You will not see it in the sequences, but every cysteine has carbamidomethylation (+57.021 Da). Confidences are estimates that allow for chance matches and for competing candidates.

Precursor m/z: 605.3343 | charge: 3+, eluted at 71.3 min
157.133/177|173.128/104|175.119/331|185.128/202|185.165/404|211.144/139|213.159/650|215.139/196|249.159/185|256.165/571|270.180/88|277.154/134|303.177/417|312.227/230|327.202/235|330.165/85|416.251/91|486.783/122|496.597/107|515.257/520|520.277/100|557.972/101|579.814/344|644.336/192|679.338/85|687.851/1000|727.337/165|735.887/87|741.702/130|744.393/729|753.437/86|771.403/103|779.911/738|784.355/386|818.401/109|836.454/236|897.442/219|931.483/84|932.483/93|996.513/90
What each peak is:
175.12	y1
486.78	y8++
579.81	y10++
644.34	y11++
687.85	y12++
744.39	y13++
779.91	y14++
520.28	y14+++
836.45	y15++
557.97	y15+++
256.17	b3
327.20	b4
679.34	y12-NH3++
735.89	y13-NH3++
771.40	y14-NH3++
157.13	internal AL-CO
185.13	internal AL
330.17	internal LSE
Shortlist:
#1 AALALSEGEKEALRAER 0.90
Elemental formula: C76H132N24O27
Calculated monoisotopic mass: 1812.9694 Da
Mass error: +6.4 ppm
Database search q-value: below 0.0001
Protein's organism: Ruegeria pomeroyi
Measured neutral mass: 1812.981 Da

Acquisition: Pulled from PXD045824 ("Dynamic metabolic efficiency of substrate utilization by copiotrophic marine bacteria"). Organisms in this study: Alteromonas macleodii and Ruegeria pomeroyi DSS-3. Experimental condition: strain: DSS-3; material: cells; medium: acetate. The protease used was trypsin. The experiment used Orbitrap Fusion as its mass spectrometer.